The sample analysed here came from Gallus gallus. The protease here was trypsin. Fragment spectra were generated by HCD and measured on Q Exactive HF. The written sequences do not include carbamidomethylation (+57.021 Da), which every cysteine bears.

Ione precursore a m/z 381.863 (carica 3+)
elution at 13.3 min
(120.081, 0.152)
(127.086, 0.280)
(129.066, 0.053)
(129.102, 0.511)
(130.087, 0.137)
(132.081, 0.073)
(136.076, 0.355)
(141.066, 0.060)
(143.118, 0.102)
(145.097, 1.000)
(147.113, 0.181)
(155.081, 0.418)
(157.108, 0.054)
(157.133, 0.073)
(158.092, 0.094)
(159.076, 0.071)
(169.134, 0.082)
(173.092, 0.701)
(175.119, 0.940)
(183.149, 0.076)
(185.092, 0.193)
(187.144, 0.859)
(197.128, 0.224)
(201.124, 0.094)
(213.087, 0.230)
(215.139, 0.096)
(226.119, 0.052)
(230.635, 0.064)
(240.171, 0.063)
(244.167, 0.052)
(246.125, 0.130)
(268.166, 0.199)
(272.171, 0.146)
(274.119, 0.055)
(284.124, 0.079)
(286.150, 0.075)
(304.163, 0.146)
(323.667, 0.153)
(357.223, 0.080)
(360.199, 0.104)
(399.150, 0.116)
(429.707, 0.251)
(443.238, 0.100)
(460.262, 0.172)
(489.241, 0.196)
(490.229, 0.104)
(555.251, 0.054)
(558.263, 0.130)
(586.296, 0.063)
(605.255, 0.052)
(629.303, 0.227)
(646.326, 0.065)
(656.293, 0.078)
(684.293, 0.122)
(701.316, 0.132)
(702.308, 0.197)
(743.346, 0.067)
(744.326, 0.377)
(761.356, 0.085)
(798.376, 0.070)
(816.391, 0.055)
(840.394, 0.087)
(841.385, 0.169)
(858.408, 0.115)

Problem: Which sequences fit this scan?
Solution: ATLPDADRER
Posterior probability: 0.99

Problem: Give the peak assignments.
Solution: {"145.10": "a2", "155.08": "b2-H2O", "157.11": "y1-H2O", "158.09": "y1-NH3", "173.09": "b2", "175.12": "y1", "185.09": "int PD-CO", "187.14": "int TL-CO", "197.13": "int TL-H2O", "213.09": "int PD", "215.14": "int TL", "230.64": "y3^2", "268.17": "b3-H2O", "284.12": "int PDA", "286.15": "y2-H2O", "304.16": "y2", "323.67": "y5^2", "399.15": "int PDAD", "429.71": "y7^2", "443.24": "y3-NH3", "460.26": "y3", "555.25": "int PDADR", "558.26": "y4-NH3", "629.30": "y5-NH3", "646.33": "y5", "684.29": "int PDADRE", "743.35": "y6-H2O", "744.33": "y6-NH3", "761.36": "y6", "840.39": "y7-H2O", "841.39": "y7-NH3", "858.41": "y7"}

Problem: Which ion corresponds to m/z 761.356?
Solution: m/z 761.356: y6, the last 6 residues (DADRER), charge 1+.